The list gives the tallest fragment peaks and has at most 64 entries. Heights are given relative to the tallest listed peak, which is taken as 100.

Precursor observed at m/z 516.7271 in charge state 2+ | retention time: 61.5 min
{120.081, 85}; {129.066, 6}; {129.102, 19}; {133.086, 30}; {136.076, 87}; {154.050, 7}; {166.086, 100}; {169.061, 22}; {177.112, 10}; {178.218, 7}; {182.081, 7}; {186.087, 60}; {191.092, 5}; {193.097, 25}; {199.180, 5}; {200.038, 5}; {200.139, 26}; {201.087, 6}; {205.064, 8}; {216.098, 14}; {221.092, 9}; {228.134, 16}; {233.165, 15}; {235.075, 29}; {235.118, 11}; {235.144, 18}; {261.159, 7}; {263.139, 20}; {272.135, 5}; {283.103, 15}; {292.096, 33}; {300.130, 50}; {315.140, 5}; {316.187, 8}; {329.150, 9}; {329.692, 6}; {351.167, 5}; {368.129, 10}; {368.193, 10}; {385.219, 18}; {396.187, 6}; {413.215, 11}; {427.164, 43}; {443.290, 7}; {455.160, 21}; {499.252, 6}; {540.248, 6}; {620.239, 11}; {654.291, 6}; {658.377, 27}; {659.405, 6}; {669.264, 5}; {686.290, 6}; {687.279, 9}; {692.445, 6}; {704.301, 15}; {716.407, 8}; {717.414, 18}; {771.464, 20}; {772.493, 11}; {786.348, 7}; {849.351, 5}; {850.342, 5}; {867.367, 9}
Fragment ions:
- 166.086: y1 +F
- 329.150: y2 +Y
- 620.239: y5 +SM[+15.9949]G
- 186.087: b2 +GQ
- 300.130: b3 +N
- 413.215: b4 +I
- 704.301: b7 +SM[+15.9949]G
- 867.367: b8 +Y
- 169.061: b2-NH3
- 283.103: b3-NH3
- 396.187: b4-NH3
- 686.290: b7-H2O
- 687.279: b7-NH3
- 849.351: b8-H2O
- 850.342: b8-NH3
- 272.135: a3
- 385.219: a4
- 193.097: int(GY-CO)
- 200.139: int(NI-CO)
- 205.064: int(M[+15.9949]G)
- 221.092: int(GY)
- 228.134: int(NI)
- 235.075: int(SM[+15.9949])
- 292.096: int(SM[+15.9949]G)
- 368.129: int(M[+15.9949]GY)
- 455.160: int(SM[+15.9949]GY)
- 120.081: Imm-F
- 136.076: Imm-Y
Hits:
#1 GQNISM[+15.9949]GYF | 0.99
Modifications: oxidation on M6 | Molecular formula: C45H65N11O15S | Theoretical neutral mass: 1031.4382 Da | Matched intensity: 64% | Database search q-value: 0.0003 | Source protein: Long-chain-fatty-acid--CoA ligase 4 (ACSL4, O60488) | Location: 523-531 | Taxon: Homo sapiens | Stretches of unproven order: G1-Q2, S5-G7

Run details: The sample was sourced from Homo sapiens. Conditions of this sample: extract: HLA-I bound peptides (immunoprecipitation). No protease was used to prepare these peptides. Fragment spectra were generated by HCD and measured on Orbitrap Fusion Lumos.